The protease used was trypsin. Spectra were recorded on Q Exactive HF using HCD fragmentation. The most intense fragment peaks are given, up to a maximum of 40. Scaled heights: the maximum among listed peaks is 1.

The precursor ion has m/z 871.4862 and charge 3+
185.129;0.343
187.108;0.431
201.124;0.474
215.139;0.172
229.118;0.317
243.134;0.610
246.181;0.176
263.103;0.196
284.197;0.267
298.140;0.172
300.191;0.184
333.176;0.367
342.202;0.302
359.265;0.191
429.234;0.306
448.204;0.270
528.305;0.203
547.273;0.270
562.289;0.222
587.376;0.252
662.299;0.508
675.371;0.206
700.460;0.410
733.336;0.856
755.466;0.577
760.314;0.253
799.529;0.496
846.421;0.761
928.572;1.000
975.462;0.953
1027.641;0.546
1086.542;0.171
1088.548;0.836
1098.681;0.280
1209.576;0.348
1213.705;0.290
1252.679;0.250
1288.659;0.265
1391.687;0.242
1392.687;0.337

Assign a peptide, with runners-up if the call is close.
{"SVIEVKVPDIGDFDAVEVIEVLVK": "confident"}

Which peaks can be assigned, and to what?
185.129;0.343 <none>
187.108;0.431 <b2>
201.124;0.474 <none>
215.139;0.172 <none>
229.118;0.317 <none>
243.134;0.610 <none>
246.181;0.176 <y2>
263.103;0.196 <none>
284.197;0.267 <none>
298.140;0.172 <none>
300.191;0.184 <b3>
333.176;0.367 <none>
342.202;0.302 <int. VIE>
359.265;0.191 <y3>
429.234;0.306 <b4>
448.204;0.270 <none>
528.305;0.203 <b5>
547.273;0.270 <none>
562.289;0.222 <none>
587.376;0.252 <y5>
662.299;0.508 <none>
675.371;0.206 <none>
700.460;0.410 <y6>
733.336;0.856 <none>
755.466;0.577 <b7>
760.314;0.253 <none>
799.529;0.496 <y7>
846.421;0.761 <none>
928.572;1.000 <y8>
975.462;0.953 <none>
1027.641;0.546 <y9>
1086.542;0.171 <none>
1088.548;0.836 <none>
1098.681;0.280 <y10>
1209.576;0.348 <none>
1213.705;0.290 <y11>
1252.679;0.250 <b12>
1288.659;0.265 <none>
1391.687;0.242 <none>
1392.687;0.337 <none>

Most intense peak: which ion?
For m/z 928.572, the assignment is y8: the last 8 residues (EVIEVLVK), charge 1+.

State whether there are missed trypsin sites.
1, on the C-terminal side of K6.